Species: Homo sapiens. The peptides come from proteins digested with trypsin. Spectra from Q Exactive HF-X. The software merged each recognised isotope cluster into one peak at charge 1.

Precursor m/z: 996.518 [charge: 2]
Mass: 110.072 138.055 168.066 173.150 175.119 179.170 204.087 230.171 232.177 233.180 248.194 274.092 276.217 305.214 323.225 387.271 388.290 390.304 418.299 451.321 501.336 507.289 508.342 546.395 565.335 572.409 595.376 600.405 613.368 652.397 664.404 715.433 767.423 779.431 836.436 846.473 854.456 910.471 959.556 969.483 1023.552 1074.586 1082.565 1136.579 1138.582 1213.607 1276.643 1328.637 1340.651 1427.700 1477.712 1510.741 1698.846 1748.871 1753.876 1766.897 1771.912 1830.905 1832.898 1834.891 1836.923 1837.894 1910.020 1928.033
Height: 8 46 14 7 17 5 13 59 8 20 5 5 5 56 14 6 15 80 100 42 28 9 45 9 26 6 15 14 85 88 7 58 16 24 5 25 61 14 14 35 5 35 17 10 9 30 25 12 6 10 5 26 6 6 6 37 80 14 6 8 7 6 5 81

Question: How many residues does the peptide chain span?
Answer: Peptide length = 13 residues.

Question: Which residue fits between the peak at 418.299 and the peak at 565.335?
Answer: They sit 147.036 apart, and that matches methionine (M) with oxidation (residue mass 147.035).

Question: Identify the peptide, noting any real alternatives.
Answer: [TMTpro]-IM[Oxidation]VDMLDSDGSGK[TMTpro]
Chance of being right: 99%

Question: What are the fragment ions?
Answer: tag ion (305.214) | a1 (390.304) | b1 (418.299) | y1 (451.321) | b2-CH4SO (501.336) | y2 (508.342) | b2 (565.335) | y3 (595.376) | b3-CH4SO (600.405) | y4 (652.397) | b3 (664.404) | b4-CH4SO (715.433) | y5 (767.423) | b4 (779.431) | b5-CH4SO (846.473) | y6 (854.456) | b5 (910.471) | b6-CH4SO (959.556) | y7 (969.483) | b6 (1023.552) | b7-CH4SO (1074.586) | y8 (1082.565) | b7 (1138.582) | y9 (1213.607) | b9-CH4SO (1276.643) | y10 (1328.637) | b9 (1340.651) | y11 (1427.700) | b12-CH4SO (1477.712) | y12-CH4SO (1510.741)

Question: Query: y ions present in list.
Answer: y1, y2, y3, y4, y5, y6, y7, y8, y9, y10 and y11.

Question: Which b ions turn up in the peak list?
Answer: b1, b2, b3, b4, b5, b6, b7 and b9.

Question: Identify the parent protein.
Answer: Calpain-2 catalytic subunit (CAPN2, P17655), residues 579 to 591.

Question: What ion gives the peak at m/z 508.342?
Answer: Identity of m/z 508.342: y2 - the last 2 residues (GK), charge 1+.